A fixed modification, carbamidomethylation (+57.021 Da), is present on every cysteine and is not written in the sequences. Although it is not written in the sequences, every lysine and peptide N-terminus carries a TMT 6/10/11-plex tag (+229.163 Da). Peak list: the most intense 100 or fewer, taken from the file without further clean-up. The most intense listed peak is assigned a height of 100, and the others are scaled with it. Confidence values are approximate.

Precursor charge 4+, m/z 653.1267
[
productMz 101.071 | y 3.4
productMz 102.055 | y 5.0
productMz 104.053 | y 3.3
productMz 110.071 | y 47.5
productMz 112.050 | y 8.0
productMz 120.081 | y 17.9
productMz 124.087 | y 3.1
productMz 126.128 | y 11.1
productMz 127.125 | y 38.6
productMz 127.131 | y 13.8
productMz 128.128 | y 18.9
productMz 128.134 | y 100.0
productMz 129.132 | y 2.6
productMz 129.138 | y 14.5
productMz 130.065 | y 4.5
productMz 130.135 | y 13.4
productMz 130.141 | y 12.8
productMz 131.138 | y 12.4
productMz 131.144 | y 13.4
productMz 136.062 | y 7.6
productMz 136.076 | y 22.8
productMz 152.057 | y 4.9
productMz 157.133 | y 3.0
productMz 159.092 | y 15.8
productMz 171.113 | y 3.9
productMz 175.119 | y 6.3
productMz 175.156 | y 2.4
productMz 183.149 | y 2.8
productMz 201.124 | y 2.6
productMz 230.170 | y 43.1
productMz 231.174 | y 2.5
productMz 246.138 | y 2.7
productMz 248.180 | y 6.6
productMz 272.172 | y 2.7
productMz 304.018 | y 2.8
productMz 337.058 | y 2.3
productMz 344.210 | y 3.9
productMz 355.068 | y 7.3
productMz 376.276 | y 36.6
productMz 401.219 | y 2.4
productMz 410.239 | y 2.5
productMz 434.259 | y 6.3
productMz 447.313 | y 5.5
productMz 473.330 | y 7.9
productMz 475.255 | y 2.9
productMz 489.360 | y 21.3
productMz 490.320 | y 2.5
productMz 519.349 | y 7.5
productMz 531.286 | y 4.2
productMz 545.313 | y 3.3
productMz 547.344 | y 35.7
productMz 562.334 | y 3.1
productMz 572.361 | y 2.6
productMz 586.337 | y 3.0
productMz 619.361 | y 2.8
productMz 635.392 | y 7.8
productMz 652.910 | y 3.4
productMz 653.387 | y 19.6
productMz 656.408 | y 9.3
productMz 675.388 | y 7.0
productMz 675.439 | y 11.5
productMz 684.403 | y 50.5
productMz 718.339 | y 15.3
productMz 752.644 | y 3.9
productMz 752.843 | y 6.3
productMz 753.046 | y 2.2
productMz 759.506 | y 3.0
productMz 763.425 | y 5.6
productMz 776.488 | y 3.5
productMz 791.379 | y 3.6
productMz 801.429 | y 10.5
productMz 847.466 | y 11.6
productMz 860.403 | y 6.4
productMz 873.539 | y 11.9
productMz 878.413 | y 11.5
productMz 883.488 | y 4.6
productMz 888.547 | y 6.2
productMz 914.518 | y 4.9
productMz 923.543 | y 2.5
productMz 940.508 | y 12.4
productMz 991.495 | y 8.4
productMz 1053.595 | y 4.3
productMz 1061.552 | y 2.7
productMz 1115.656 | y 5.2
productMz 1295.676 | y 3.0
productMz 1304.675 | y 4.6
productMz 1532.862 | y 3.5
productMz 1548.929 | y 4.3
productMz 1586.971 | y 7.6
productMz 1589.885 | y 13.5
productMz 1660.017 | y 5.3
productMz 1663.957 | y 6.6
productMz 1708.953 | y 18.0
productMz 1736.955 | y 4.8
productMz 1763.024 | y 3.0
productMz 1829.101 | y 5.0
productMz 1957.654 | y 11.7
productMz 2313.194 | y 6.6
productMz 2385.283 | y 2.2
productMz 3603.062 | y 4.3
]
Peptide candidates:
1. FGLHYVDNKGFPTWLK, probability 0.99
Precursor mass error: +0.1 ppm; Protein's organism: Homo sapiens
Peak identities: imm. H 110.071; imm. F 120.081; reporter 126.128; reporter 127.125; reporter 127.131; reporter 128.128; reporter 128.134; reporter 129.132; reporter 129.138; reporter 130.135; reporter 130.141; reporter 131.138; reporter 131.144; imm. Y 136.076; imm. W 159.092; GL internal 171.113; cleaved tag 230.170; cleaved tag 13C 231.174; y1+ 376.276; TWL internal 401.219; b2+ 434.259; y2+ 489.360; a3+ 519.349; b7++ 531.286; b3+ 547.344; a4+ 656.408; y3+ 675.439; b4+ 684.403; y4+ 776.488; b5+ 847.466; y5+ 873.539; b7+ 1061.552; b9+ 1532.862; y9+ 1548.929; b10+ 1589.885; y10+ 1663.957; a11+ 1708.953; b11+ 1736.955; y11+ 1763.024

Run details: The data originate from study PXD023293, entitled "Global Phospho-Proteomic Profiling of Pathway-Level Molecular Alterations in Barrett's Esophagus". Origin (species): Homo sapiens. Sample details: material: esophageal biopsy; multiplexed: Barrett's esophagus, paired adjacent normal and non-Barrett's control biopsies. Peptides were produced with trypsin as the protease. The instrument was Q Exactive HF-X. Where isotope peaks gave a fragment's charge, it was converted to its singly charged m/z.